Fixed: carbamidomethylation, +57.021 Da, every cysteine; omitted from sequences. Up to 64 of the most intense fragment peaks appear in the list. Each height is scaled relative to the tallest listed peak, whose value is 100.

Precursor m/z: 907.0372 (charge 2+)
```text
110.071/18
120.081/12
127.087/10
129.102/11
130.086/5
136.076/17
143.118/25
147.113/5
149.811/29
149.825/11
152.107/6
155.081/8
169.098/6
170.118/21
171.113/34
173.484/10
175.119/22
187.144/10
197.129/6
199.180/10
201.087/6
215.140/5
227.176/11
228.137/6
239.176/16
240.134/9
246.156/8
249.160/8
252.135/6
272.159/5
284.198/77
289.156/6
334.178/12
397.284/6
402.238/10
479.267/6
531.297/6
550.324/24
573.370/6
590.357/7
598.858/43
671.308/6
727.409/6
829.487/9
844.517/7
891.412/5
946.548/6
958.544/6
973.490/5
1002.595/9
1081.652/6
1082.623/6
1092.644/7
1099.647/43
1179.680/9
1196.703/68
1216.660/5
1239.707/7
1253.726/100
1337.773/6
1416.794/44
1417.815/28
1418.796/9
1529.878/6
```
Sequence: GILLYGPPGTGK(hib)TLIAR
Confidence: probable
Runners-up: none in contention
Mods: hydroxyisobutyrylation on K12
Mass error: +4.9 ppm
Explained intensity: 67%
From protein: Transitional endoplasmic reticulum ATPase (Vcp, Q01853)
Taxon: Mus musculus
Residues the ladder does not order: G1-I2, G9-T10, G11-K12, T13-I15
Annotated peaks:
m/z 127.087: internal-GP-CO
m/z 136.076: immonium Y
m/z 143.118: a2
m/z 155.081: internal-GP
m/z 171.113: b2
m/z 175.119: y1
m/z 187.144: internal-TL-CO
m/z 197.129: internal-TL-H2O
m/z 199.180: internal-IL-CO
m/z 215.140: internal-TL
m/z 227.176: internal-IL
m/z 246.156: y2
m/z 252.135: internal-GPP
m/z 272.159: internal-GK(hib)
m/z 284.198: b3
m/z 334.178: internal-LYG
m/z 397.284: b4
m/z 550.324: y10 2+
m/z 573.370: y5
m/z 598.858: y11 2+
m/z 844.517: y7
m/z 1002.595: y9
m/z 1081.652: y10-H2O
m/z 1082.623: y10-NH3
m/z 1099.647: y10
m/z 1179.680: y11-NH3
m/z 1196.703: y11
m/z 1253.726: y12
m/z 1416.794: y13
m/z 1529.878: y14

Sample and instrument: The sample is from Mus musculus. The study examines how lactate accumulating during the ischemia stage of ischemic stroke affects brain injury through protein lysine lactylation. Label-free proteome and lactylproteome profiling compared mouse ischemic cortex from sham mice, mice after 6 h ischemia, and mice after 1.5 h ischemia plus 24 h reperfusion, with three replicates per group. enzyme=trypsin. Setup: Q Exactive Plus, HCD.